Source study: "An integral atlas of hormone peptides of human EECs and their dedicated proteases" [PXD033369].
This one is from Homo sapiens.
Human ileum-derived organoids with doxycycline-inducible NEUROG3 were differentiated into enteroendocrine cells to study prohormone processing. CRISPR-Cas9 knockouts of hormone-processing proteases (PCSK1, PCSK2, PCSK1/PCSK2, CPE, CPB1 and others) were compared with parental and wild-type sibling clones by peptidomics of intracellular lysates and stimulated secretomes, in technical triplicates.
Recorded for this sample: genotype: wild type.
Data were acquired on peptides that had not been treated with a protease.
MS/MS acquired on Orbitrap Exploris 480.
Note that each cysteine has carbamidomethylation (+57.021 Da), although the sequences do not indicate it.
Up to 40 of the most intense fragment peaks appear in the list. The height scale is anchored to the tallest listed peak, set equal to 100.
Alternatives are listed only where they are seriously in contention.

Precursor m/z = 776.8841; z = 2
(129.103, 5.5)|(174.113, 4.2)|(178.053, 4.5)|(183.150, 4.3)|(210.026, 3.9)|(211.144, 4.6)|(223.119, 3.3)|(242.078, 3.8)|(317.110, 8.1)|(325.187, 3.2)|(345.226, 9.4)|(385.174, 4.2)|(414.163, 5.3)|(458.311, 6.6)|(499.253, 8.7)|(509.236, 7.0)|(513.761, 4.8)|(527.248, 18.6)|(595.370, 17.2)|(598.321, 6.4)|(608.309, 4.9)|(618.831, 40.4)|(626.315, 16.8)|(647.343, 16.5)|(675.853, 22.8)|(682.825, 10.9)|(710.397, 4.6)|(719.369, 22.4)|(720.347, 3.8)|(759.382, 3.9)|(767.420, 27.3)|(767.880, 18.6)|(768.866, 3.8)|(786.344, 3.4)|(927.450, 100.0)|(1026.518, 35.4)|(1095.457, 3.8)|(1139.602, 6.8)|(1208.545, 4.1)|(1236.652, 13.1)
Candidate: DSGGPLVCGDHLRGL (confidence 0.99)
Modifications: only the fixed ones; Share of listed intensity explained: 93%; Bond coverage: 13 of 14; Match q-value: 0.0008; From protein: Kallikrein-6 (KLK6, Q92876); Protein positions: 196-210; Stretches of unproven order: G14-L15
Marked peaks: int. PL-CO at 183.150, int. PL at 211.144, b3-H2O at 242.078, b4 at 317.110, int. GGPL at 325.187, y3 at 345.226, b5 at 414.163, y4 at 458.311, a6 at 499.253, b6-H2O at 509.236, y9^2 at 513.761, b6 at 527.248, y5 at 595.370, a7 at 598.321, b7-H2O at 608.309, y11^2 at 618.831, b7 at 626.315, y12^2 at 647.343, y13^2 at 675.853, b13^2 at 682.825, y6 at 710.397, y14^2 at 719.369, y7 at 767.420, precursor-H2O^2 at 767.880, b8 at 786.344, y8 at 927.450, y9 at 1026.518, b11 at 1095.457, y10 at 1139.602, b12 at 1208.545, y11 at 1236.652